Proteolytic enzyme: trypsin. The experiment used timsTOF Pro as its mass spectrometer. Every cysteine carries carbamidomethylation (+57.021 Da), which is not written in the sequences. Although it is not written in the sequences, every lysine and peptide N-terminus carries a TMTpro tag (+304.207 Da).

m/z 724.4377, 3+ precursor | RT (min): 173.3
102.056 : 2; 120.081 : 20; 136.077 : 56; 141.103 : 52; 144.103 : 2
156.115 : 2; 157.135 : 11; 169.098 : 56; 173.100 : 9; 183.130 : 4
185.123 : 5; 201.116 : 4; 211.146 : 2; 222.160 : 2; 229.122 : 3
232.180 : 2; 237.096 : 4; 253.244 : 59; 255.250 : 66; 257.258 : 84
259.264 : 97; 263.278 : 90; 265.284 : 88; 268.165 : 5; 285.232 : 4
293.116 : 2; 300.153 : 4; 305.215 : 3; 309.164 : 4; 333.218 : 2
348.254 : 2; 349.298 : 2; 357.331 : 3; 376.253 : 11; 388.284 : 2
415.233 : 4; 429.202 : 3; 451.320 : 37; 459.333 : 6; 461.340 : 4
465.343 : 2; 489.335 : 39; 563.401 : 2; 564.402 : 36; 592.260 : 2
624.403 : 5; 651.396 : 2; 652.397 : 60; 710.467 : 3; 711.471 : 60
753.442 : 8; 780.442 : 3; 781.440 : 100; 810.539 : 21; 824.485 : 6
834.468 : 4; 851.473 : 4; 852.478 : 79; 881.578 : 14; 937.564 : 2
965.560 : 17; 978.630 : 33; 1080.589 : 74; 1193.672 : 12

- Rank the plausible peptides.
  ALYEALDLPAVFLK
Confidence: very strong, 99%

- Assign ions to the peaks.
  102.06: imm(E) | 120.08: imm(F) | 136.08: imm(Y) | 141.10: internal-PA-CO | 169.10: internal-PA | 211.15: internal-LP | 268.17: internal-PAV | 300.15: internal-ALD | 305.22: tag ion | 348.25: a1 | 376.25: b1 | 415.23: internal-PAVF | 451.32: y1 | 461.34: a2 | 489.34: b2 | 564.40: y2 | 624.40: a3 | 652.40: b3 | 711.47: y3 | 753.44: a4 | 781.44: b4 | 810.54: y4 | 824.49: a5 | 834.47: b5-H2O | 852.48: b5 | 881.58: y5 | 937.56: a6 | 965.56: b6 | 978.63: y6 | 1080.59: b7 | 1193.67: b8

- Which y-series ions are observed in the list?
  y1, y2, y3, y4, y5 and y6.